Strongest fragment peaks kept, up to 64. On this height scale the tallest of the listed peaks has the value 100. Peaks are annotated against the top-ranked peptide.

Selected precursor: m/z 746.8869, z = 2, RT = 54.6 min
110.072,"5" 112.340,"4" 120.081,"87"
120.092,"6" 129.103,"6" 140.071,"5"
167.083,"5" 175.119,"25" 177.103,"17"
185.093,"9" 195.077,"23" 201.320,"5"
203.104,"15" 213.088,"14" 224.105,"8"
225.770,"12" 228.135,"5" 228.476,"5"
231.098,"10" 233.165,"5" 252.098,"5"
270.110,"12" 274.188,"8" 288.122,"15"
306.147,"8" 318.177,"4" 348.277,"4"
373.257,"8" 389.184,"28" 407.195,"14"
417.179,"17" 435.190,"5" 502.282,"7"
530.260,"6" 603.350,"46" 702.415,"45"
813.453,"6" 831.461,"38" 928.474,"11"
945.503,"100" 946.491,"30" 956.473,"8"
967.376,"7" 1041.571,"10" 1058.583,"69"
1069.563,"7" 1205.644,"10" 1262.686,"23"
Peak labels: imm. F 120.081 | y1 175.119 | a2 203.104 | b2-H2O 213.088 | LN internal 228.135 | b2 231.098 | b3-H2O 270.110 | y2 274.188 | b3 288.122 | TGF internal 306.147 | y3 373.257 | a4 407.195 | b4-H2O 417.179 | b4 435.190 | b5-H2O 530.260 | y5 603.350 | y6 702.415 | y7-H2O 813.453 | y7 831.461 | y8-NH3 928.474 | y8 945.503 | y9-NH3 1041.571 | y9 1058.583 | y10 1205.644 | y11 1262.686
Top hit: ETGFLNEVTEVVR (confident)
PTMs: none; Calculated monoisotopic mass: 1491.7569 Da; Bonds covered: 10 of 12; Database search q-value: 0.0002; Residues the ladder does not order: E1-T2, T9-E10

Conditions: Digested with trypsin. Spectra were acquired by HCD fragmentation.